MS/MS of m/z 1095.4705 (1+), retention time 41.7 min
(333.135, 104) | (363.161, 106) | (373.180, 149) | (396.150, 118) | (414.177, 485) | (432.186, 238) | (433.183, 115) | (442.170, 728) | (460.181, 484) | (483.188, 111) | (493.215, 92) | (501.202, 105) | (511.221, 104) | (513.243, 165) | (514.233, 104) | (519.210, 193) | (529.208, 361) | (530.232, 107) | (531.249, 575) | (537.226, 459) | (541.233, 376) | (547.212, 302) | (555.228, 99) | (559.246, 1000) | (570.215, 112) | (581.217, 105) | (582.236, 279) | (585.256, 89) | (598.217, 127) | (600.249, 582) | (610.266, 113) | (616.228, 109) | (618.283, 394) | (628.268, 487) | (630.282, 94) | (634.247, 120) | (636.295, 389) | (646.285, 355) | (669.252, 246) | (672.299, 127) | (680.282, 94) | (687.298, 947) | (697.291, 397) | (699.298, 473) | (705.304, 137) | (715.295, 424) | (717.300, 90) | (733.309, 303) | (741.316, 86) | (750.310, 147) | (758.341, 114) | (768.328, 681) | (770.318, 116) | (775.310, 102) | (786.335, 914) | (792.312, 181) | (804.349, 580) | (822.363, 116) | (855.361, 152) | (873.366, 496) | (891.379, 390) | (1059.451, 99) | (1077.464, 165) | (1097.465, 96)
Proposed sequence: DASWVSSASW - 99%
Modifications: none; Elemental formula: C49H66N12O17; Monoisotopic mass: 1094.4669 Da; Error: -3.3 ppm; Cleavages seen: 7 of 9; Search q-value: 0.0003; From protein: ER membrane protein complex subunit 3 (EMC3, Q9P0I2); Location: 162-171; Protein's organism: Homo sapiens; Precursor neutral mass: 1094.463 Da; Order not fixed by the main ion series: D1-S3
Peak labels: 333.135 is internal SSAS, 363.161 is y3, 373.180 is internal SWV, 432.186 is y4-H2O, 433.183 is y4-H2O 13C, 460.181 is b4, 519.210 is y5-H2O, 531.249 is a5, 537.226 is y5, 541.233 is b5-H2O, 559.246 is b5, 618.283 is y6-H2O, 628.268 is b6-H2O, 636.295 is y6, 646.285 is b6, 715.295 is b7-H2O, 733.309 is b7, 786.335 is b8-H2O, 804.349 is b8, 822.363 is y7, 873.366 is b9-H2O, 891.379 is b9, 1077.464 is precursor-H2O

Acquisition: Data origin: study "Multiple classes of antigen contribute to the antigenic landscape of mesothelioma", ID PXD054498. Taxonomy: Homo sapiens. Measurement was carried out with no protease digestion. Measured on Bruker Daltonics timsTOF series.